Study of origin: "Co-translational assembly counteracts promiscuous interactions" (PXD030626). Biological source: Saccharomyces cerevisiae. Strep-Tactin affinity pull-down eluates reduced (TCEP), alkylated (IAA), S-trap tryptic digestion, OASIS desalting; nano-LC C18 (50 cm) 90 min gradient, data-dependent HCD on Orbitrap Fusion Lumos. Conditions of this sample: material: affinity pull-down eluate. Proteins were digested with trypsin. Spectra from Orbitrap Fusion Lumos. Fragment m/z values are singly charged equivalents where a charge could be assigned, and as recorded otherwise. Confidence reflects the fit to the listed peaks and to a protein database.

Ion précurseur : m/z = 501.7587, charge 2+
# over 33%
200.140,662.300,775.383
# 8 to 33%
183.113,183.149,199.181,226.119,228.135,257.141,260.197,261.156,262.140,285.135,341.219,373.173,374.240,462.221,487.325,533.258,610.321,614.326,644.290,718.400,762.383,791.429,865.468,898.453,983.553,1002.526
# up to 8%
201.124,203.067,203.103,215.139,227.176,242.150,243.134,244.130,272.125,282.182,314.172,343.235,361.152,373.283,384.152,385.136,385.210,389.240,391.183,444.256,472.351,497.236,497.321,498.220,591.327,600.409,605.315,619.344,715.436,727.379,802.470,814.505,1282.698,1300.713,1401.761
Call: NLIEAAEDK
Posterior probability: 0.99
Lower-ranked matches: none
Error: -0.1 ppm
Explained intensity: 52%
Bond coverage: 6 of 8
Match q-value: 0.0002
Protein match: eIF-2-alpha kinase activator GCN1 (GCN1, P33892)
Residues: 1371-1379
Neutral mass: 1001.503 Da
Fragment ions: 262.14 y2; 391.18 y3; 462.22 y4; 533.26 y5; 662.30 y6; 775.38 y7; 228.14 b2; 341.22 b3; 244.13 y2-H2O; 373.17 y3-H2O; 644.29 y6-H2O; 200.14 a2; 199.18 internal-LI-CO; 215.14 internal-IE-CO; 227.18 internal-LI; 243.13 internal-IE; 272.13 internal-EAA; 314.17 internal-IEA; 385.21 internal-IEAA